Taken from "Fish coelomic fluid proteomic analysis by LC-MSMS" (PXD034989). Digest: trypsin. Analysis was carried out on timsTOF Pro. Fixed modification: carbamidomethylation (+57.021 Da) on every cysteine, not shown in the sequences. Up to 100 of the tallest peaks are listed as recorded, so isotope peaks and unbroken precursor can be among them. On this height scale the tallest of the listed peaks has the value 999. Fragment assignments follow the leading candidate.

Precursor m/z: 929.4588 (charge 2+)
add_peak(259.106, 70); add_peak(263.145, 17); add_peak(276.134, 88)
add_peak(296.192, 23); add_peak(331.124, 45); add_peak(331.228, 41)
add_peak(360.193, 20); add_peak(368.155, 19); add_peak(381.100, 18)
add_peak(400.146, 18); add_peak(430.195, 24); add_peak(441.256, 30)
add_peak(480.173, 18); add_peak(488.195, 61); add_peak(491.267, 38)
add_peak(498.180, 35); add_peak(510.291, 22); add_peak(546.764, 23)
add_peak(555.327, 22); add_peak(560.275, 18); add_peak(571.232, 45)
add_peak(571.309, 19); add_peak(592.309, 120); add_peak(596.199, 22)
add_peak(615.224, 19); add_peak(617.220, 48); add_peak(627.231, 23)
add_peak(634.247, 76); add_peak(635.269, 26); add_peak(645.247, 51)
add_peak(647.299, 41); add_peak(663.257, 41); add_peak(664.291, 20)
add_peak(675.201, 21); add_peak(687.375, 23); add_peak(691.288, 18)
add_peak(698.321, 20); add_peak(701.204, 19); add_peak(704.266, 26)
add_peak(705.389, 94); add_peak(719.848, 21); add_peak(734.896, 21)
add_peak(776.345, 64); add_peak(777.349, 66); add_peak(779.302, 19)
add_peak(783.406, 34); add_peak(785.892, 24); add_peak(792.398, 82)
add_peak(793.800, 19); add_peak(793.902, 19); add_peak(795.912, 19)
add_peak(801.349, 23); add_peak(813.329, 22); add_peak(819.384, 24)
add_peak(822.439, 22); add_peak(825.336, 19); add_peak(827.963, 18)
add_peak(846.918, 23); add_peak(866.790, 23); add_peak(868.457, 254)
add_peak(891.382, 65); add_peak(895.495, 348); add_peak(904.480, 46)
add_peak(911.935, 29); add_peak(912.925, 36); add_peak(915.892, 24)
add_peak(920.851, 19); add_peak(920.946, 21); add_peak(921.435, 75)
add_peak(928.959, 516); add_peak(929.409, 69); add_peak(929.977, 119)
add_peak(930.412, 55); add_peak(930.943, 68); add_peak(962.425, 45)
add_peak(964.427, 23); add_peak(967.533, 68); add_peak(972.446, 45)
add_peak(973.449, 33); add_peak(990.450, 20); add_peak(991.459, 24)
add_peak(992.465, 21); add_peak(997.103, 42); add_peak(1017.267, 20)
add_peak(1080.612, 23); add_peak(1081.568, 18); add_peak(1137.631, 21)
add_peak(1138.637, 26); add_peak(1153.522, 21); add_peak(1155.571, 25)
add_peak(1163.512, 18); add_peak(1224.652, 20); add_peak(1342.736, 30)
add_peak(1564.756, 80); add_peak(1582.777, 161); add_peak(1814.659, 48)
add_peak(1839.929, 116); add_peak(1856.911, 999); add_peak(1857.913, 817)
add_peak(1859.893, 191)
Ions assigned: y3 at 331.228 | y4 at 491.267 | y5 at 592.309 | y6 at 705.389 | y7 at 868.457 | y8 at 967.533 | y9 at 1080.612 | y10 at 1137.631 | y11 at 1224.652 | y14 at 1582.777 | b2 at 276.134 | b5 at 634.247 | b8 at 891.382 | b9 at 990.450 | b10 at 1153.522 | y6-H2O at 687.375 | y14-H2O at 1564.756 | y15-H2O++ at 846.918 | b2-NH3 at 259.106 | b5-NH3 at 617.220 | b9-H2O at 972.446 | precursor-NH3++ at 920.946 | b9-H2O iso1 at 973.449 | b9 iso1 at 991.459 | b9 iso2 at 992.465 | y10 iso1 at 1138.637
ID: FQQDDSGLVYITCALK
Confidence in the match: high
Calculated mass: 1856.8979 Da | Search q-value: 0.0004 | Residues whose order the peaks leave open: F1-Q2, Q3-D5, A14-K16